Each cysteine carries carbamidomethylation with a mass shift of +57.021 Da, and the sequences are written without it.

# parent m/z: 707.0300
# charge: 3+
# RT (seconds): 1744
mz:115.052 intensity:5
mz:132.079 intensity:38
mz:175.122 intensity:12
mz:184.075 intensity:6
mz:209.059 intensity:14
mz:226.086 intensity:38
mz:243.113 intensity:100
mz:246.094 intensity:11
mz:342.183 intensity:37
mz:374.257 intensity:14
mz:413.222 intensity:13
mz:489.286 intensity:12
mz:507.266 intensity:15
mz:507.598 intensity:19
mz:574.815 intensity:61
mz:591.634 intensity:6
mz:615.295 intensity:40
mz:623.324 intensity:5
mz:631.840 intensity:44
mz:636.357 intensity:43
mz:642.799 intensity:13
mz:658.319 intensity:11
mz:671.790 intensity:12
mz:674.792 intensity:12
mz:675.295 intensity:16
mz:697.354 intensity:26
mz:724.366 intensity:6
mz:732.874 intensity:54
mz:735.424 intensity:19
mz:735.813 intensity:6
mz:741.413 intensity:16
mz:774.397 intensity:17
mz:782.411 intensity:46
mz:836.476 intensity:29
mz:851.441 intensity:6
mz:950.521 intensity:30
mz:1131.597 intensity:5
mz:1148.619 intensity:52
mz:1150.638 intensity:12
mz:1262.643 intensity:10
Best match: [+43.0058]-AAKNQVAMNPTNTVFDAKR (strong, 95%) or AAK[+43.0058]NQVAMNPTNTVFDAKR (very weak, 5%)
The site of the modification is ambiguous.
Chemical formula: C89H147N29O29S; Theoretical neutral mass: 2118.0640 Da; Matched intensity: 67%; Cleavages seen: 13 of 18; From protein: Heat shock cognate 71 kDa protein (HSPA8, P11142); Taxon: Homo sapiens; Precursor neutral mass: 2118.068 Da; Order taken from the database: A2-Q5, P10-T11, A17-K18
Identified fragments (best match):
* 115.052 = b_1
* 175.122 = y_1
* 243.113 = internal NQ
* 246.094 = internal MN
* 342.183 = internal NQV
* 374.257 = y_3
* 413.222 = internal NQVA
* 489.286 = y_4
* 574.815 = y_10++
* 623.324 = y_11-NH3++
* 631.840 = y_11++
* 636.357 = y_5
* 697.354 = y_12++
* 724.366 = y_13-NH3++
* 732.874 = y_13++
* 735.424 = y_6
* 782.411 = y_14++
* 836.476 = y_7
* 950.521 = y_8
* 1131.597 = y_10-NH3
* 1148.619 = y_10

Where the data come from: Sample species: Homo sapiens. Fragmentation was done with HCD.